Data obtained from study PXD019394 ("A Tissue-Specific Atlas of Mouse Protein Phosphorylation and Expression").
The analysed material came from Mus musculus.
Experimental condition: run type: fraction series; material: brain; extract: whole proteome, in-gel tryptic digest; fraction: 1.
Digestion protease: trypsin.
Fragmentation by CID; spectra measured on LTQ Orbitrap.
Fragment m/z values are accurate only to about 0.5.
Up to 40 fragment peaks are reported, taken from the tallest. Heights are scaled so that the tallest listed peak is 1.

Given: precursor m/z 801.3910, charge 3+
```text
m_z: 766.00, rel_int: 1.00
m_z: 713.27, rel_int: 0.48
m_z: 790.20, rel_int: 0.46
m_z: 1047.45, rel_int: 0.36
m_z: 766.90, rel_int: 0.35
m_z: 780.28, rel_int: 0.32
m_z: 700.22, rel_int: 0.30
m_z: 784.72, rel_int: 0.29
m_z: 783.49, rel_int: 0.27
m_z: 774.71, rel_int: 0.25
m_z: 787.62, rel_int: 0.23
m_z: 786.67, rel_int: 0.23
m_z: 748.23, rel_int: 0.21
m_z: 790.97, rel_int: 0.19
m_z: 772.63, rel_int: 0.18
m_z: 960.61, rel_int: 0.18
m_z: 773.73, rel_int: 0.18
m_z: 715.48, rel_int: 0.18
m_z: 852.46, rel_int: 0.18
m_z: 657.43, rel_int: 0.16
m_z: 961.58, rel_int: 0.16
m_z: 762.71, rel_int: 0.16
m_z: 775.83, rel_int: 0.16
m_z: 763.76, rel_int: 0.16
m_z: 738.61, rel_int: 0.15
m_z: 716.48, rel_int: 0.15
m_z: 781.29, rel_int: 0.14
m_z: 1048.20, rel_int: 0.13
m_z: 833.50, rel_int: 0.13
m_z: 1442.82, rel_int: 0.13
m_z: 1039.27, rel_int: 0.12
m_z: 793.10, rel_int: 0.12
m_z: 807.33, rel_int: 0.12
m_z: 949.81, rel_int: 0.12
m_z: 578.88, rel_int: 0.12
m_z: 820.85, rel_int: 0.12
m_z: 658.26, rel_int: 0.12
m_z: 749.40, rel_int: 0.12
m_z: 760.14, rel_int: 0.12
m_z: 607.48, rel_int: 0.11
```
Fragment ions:
  700.22 y5
  960.61 y7
  772.63 b6
  1442.82 b13
  1047.45 b18++
  713.27 b13-H2O++
  786.67 b14-H2O++
  657.43 b5 or b12++
Ranking:
* [Carbamidomethyl]-YPLIIDPSGQATEFIM[Oxidation]NEYK, probability 30%
* another sequence or form, probability 70%
Measured neutral mass: 2401.151 Da